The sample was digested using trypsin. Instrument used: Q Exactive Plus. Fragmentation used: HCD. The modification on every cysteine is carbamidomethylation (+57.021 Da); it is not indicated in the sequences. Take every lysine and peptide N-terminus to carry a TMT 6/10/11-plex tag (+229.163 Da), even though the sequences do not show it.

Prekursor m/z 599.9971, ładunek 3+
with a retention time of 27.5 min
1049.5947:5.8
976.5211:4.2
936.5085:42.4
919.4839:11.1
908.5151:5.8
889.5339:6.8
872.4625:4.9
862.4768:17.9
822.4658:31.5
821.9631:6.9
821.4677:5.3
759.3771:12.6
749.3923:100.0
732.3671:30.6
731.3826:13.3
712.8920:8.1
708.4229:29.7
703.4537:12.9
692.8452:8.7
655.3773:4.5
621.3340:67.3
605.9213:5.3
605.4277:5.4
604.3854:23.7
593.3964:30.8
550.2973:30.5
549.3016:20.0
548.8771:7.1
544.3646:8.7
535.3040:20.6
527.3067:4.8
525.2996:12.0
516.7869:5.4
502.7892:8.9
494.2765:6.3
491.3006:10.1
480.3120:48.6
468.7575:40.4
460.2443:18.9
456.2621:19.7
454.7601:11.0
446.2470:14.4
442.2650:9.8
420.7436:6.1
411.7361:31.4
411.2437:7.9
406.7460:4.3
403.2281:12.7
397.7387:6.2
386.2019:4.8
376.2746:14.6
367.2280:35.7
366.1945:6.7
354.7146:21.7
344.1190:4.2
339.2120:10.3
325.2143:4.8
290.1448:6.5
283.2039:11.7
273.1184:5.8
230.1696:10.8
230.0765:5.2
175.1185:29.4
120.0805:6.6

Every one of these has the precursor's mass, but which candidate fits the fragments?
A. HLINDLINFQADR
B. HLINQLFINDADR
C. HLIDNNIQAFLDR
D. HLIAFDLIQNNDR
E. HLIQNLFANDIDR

Chosen: C (HLIDNNIQAFLDR). Matches among the b and y ions: 9 for A, 5 for B, 19 for C, 7 for D and 6 for E.

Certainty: 99%
Marked peaks:
- 120.08: F immonium
- 175.12: y1
- 230.08: int. DN
- 230.17: whole tag
- 273.12: y2-NH3
- 290.14: y2
- 344.12: int. DNN
- 354.71: b4++
- 366.19: y6-H2O++
- 367.23: b1
- 386.20: y3-NH3
- 403.23: y3
- 411.74: b5++
- 460.24: b6-NH3++
- 468.76: b6++
- 480.31: b2
- 516.79: b7-NH3++
- 525.30: b7++
- 550.30: y4
- 593.40: b3
- 621.33: y5
- 708.42: b4
- 731.38: y6-H2O
- 732.37: y6-NH3
- 749.39: y6
- 822.47: b5
- 862.48: y7
- 908.52: a6
- 919.48: b6-NH3
- 936.51: b6
- 976.52: y8
- 1049.59: b7